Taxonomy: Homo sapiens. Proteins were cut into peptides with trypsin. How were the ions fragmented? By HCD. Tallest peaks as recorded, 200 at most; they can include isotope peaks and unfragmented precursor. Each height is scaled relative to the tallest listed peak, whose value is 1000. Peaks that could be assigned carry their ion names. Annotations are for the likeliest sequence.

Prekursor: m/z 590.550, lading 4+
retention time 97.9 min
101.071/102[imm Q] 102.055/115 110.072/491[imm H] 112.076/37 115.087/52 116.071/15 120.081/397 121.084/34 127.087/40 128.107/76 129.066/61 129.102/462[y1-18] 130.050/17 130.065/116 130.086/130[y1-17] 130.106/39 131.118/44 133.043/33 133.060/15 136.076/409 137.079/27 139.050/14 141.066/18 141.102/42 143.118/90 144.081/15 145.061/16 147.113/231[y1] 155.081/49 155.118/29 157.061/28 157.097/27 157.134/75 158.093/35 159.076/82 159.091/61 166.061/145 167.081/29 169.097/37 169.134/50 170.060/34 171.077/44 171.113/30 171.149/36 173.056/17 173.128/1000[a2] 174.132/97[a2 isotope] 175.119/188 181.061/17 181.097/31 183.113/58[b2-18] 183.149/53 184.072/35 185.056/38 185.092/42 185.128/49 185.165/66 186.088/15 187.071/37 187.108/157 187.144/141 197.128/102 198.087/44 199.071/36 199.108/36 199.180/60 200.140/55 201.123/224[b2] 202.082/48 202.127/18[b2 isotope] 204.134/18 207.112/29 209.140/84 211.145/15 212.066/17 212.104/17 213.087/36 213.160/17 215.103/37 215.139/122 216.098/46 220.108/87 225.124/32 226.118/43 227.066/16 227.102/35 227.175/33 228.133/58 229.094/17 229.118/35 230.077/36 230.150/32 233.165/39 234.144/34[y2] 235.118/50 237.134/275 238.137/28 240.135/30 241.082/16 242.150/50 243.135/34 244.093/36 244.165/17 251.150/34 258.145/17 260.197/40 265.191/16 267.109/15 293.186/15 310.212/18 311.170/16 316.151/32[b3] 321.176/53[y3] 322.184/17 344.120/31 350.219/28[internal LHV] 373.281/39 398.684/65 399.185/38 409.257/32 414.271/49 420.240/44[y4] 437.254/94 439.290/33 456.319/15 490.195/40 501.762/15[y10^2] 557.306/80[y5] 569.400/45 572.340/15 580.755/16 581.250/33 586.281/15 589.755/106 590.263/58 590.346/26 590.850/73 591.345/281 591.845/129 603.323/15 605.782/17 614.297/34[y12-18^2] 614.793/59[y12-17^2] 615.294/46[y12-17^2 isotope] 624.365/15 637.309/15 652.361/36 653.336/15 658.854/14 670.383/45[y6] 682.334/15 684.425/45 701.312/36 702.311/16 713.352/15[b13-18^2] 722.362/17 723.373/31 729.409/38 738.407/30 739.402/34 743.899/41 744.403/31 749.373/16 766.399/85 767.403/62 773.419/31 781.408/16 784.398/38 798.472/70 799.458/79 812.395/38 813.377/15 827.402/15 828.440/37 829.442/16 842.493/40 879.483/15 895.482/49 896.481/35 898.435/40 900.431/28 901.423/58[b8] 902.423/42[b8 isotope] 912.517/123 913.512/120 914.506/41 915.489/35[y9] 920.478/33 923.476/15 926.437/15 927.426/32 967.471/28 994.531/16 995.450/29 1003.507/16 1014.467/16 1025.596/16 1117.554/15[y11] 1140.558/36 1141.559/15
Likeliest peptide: SLDLKDNDVIQDSSSALHVSSK at M+1
Match confidence: fairly high, 90%
Theoretical neutral mass: 2357.1710 Da
Intensity explained: 29%
Protein's organism: Homo sapiens
Observed mass: 2358.171 Da (M+1 peak)